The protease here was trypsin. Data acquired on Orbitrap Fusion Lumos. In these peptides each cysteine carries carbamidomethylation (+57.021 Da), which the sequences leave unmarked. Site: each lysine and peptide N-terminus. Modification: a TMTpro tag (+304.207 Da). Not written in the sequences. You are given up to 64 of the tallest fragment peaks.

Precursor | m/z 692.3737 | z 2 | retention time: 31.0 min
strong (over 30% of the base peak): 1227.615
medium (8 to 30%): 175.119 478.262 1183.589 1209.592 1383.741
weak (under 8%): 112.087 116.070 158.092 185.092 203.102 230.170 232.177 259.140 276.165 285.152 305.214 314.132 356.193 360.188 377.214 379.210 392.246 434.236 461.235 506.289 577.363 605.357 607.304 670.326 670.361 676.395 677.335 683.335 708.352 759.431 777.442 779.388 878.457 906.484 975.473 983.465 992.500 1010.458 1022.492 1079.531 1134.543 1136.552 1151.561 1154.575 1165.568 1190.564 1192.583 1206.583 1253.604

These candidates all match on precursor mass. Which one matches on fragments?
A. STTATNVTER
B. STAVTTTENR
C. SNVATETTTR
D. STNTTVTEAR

Chosen: C (SNVATETTTR). Counting the matched b and y ions gives 4 for A, 3 for B, 15 for C and 3 for D.

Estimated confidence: 99%
Peak assignments:
  112.09 Imm-R-NH3
  158.09 y1-NH3+
  175.12 y1+
  259.14 y2-NH3+
  276.17 y2+
  305.21 whole tag
  360.19 y3-NH3+
  377.21 y3+
  392.25 b1+
  461.24 y4-NH3+
  478.26 y4+
  506.29 b2+
  577.36 a3+
  605.36 b3+
  607.30 y5+
  676.40 b4+
  708.35 y6+
  759.43 b5-H2O+
  777.44 b5+
  779.39 y7+
  878.46 y8+
  906.48 b6+
  975.47 y9-NH3+
  992.50 y9+
  1383.74 precursor+